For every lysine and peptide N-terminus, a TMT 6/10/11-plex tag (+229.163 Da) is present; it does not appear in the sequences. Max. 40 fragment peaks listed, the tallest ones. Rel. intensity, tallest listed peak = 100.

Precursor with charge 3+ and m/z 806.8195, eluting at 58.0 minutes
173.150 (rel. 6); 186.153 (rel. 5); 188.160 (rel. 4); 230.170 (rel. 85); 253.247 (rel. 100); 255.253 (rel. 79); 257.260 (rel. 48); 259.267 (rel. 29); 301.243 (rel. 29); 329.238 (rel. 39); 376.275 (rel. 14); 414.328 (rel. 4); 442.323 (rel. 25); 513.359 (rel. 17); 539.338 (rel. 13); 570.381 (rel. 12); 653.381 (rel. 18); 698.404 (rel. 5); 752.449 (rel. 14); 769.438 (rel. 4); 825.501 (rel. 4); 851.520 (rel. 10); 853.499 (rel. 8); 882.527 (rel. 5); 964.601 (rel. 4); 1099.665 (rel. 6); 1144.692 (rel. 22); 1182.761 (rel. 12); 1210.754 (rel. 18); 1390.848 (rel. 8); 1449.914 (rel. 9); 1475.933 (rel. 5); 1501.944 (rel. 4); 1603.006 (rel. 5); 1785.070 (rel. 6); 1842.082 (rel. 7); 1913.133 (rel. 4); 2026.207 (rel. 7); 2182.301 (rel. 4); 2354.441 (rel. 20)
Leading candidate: VIAGPGEKPM(+15.99)IVVNYK
Posterior probability: 0.99
Elemental formula: C103[13C]12H191N22[15N]3O28S | Monoisotopic mass: 2417.4325 Da | Error: +1.7 ppm | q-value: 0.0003
Peak identities: 230.170: intact tag, 301.243: a1+, 329.238: b1+, 376.275: y1+, 414.328: a2+, 442.323: b2+, 513.359: b3+, 539.338: y2+, 570.381: b4+, 653.381: y3+, 752.449: y4+, 825.501: a7+, 851.520: y5+, 853.499: b7+, 964.601: y6+, 1144.692: y8-CH4SO+, 1182.761: a8+, 1210.754: b8+, 1390.848: b10-CH4SO+, 1501.944: y9-CH4SO+, 1603.006: b12-CH4SO+, 1785.070: y12-CH4SO+, 1842.082: y13-CH4SO+, 1913.133: y14-CH4SO+, 2026.207: y15-CH4SO+

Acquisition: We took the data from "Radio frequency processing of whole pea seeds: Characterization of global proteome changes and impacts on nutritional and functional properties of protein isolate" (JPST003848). The sample was prepared from Lathyrus oleraceus subsp. oleraceus. Recorded for this sample: material: seed protein isolate. Protein digestion was performed with trypsin. Measured on Q Exactive.